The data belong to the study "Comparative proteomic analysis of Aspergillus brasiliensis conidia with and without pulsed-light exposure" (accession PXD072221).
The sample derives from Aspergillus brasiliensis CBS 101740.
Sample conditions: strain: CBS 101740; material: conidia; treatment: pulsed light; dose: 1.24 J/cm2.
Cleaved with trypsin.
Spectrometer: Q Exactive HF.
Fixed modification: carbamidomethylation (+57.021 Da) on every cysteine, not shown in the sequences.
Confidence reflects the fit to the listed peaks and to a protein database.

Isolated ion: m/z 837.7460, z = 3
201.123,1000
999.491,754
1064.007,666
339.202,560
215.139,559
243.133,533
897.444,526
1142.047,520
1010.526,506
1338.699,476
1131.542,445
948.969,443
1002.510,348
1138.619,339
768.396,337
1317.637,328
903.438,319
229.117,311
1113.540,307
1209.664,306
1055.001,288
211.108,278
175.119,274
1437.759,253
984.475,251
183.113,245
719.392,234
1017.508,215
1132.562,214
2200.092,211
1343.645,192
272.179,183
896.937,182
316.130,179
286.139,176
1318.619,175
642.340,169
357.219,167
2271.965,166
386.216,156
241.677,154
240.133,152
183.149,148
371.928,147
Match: EVGVETSQEDVEAKLEEFGFLR
Probability: 99%
Elemental formula: C110H171N27O40 | Calculated mass: 2510.2177 Da | Precursor error: -0.6 ppm | Bond coverage: 13 of 21 | Protein: ABC transporter domain-containing protein (ASPBRDRAFT_29354, A0A1L9UKX1) | Position in protein: 536-557 | Neutral mass: 2510.216 Da
Explained peaks:
y1 175.119
a2 201.123
b2-H2O 211.108
internal-LE-CO 215.139
b2 229.117
internal-LE 243.133
b3 286.139
y12^2+ 719.392
y6 768.396
y15-NH3^2+ 896.937
y7 897.444
y16^2+ 948.969
y17^2+ 999.491
y8 1010.526
y18-H2O^2+ 1055.001
y18^2+ 1064.007
y19^2+ 1113.540
y9 1138.619
y20^2+ 1142.047
y10 1209.664
y11 1338.699
y12 1437.759